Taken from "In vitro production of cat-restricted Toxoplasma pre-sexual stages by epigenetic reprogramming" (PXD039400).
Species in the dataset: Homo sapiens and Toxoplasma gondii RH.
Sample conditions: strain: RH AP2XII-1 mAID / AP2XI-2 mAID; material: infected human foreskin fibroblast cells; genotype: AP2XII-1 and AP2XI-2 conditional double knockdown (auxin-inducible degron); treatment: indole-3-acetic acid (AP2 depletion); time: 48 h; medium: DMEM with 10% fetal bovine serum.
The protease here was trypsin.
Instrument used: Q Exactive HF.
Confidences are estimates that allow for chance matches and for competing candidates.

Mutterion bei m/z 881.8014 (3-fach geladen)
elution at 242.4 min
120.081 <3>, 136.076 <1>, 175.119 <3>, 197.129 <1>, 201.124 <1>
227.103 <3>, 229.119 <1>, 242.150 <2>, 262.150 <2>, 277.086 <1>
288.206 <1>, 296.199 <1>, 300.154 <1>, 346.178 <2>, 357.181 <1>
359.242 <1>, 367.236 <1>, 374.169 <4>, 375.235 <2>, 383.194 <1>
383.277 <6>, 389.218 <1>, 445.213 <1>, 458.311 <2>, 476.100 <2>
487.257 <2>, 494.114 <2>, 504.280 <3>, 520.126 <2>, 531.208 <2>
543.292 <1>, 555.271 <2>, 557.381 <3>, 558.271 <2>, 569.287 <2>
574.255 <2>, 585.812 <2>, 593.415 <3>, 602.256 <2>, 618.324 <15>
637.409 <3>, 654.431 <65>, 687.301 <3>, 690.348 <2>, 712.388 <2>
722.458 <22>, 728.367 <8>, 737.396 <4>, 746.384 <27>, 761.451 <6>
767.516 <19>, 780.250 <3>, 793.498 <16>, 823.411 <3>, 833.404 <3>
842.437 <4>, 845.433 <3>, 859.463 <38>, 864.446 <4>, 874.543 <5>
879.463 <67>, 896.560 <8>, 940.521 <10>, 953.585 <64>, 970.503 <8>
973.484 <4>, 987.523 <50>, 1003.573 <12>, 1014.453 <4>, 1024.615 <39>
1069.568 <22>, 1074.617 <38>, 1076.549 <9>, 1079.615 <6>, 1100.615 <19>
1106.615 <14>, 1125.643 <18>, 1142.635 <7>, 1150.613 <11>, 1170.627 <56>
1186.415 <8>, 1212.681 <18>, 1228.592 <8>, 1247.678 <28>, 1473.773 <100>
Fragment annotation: 175.119 y1, 262.150 y2, 375.235 y3, 504.280 y4, 618.324 y5, 746.384 y6, 859.463 y7, 987.523 y8, 1100.615 y9, 1247.678 y10, 1473.773 y12, 737.396 y12^2, 383.277 b3, 593.415 b5, 722.458 b6, 793.498 b7, 940.521 b8, 1069.568 b9, 1170.627 b10, 585.812 b10^2, 487.257 y4-NH3, 728.367 y6-H2O, 842.437 y7-NH3, 970.503 y8-NH3, 288.206 b5-H2O^2, 690.348 b12-NH3^2, 1142.635 a10, 201.124 int. IS, 227.103 int. PE, 242.150 int. LQ, 277.086 int. M[+15.9949]E, 374.169 int. PEF, 389.218 int. FLQ, 687.301 int. PLEAM[+15.9949]E, 120.081 imm(F)
Peptide call: RLLPLEAM[+15.9949]ETPEFLQLQNEISR (confident, 99%)
Modified residues: oxidation on M8 | Formula: C116H191N31O37S | Precursor error: +3.2 ppm | Intensity explained: 50% | Backbone bonds with an ion: 17 of 21 | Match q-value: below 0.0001 | Taxon: Toxoplasma gondii | Measured neutral mass: 2642.382 Da | Residues the ladder does not order: R1-L3, P4-L5, P11-E12